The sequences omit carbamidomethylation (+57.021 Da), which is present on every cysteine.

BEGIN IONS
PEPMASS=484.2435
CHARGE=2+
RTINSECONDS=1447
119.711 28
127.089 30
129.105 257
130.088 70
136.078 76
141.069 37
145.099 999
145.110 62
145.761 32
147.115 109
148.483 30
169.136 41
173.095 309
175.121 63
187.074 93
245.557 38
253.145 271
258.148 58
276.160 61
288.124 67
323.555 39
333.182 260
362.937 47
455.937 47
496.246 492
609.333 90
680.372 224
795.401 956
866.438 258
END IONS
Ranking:
1. TAN[Deamidated]AIYGEK	0.99
PTMs: deamidation on N3
Molecular formula: C42H66N10O16
Theoretical neutral mass: 966.4658 Da
Precursor mass error: +6.8 ppm
Share of listed intensity explained: 85%
Organism: Homo sapiens
Neutral mass: 966.472 Da
Stretches of unproven order: none
Assignments: 129.105 is y1-H2O, 130.088 is y1-NH3, 136.078 is imm Y, 145.099 is a2, 147.115 is y1, 173.095 is b2, 187.074 is int(AN[Deamidated]), 258.148 is y2-H2O, 276.160 is y2, 288.124 is b3, 333.182 is y3, 496.246 is y4, 609.333 is y5, 680.372 is y6, 795.401 is y7, 866.438 is y8

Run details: Source species: Homo sapiens. enzyme=trypsin. Tandem mass spectra were obtained by HCD.